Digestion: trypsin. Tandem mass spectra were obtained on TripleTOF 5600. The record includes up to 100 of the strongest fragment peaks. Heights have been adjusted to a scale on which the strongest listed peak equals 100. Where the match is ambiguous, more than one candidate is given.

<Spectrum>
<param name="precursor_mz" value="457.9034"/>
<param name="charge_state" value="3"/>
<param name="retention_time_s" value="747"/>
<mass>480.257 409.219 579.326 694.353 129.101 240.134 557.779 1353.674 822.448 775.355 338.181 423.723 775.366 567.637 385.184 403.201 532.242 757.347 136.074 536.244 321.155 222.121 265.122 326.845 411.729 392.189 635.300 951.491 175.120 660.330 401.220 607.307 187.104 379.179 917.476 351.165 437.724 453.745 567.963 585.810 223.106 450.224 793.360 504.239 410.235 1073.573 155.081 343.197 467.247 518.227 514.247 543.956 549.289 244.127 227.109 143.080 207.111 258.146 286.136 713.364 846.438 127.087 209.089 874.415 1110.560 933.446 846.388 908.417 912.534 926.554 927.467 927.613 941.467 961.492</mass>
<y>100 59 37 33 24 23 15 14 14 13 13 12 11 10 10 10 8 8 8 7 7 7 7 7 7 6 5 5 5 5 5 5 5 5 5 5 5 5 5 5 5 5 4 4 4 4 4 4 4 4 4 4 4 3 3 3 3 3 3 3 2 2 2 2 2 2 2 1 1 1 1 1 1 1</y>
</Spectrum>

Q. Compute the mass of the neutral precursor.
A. 1370.688 Da, found by subtracting 1.00728 from the m/z and multiplying the difference by 3.

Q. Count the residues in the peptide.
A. It contains 11 residues.

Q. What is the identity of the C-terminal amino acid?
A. Arginine [R].

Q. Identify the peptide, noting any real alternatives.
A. EKYEKDVAAYR
Assignment confidence: 99%

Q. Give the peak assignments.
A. 480.26 y4, 409.22 y3, 579.33 y5, 694.35 y6, 240.13 b2-H2O, 557.78 y9++, 822.45 y7, 338.18 y2, 775.37 b6-H2O, 403.20 b3-H2O, 532.24 b4-H2O, 136.07 imm. Y, 321.16 y2-NH3, 411.73 y7++, 392.19 y3-NH3, 951.49 y8, 175.12 y1, 660.33 b5-H2O, 437.72 b7-H2O++, 343.20 internal-KDV, 467.25 y8-H2O++, 244.13 internal-KD, 258.15 b2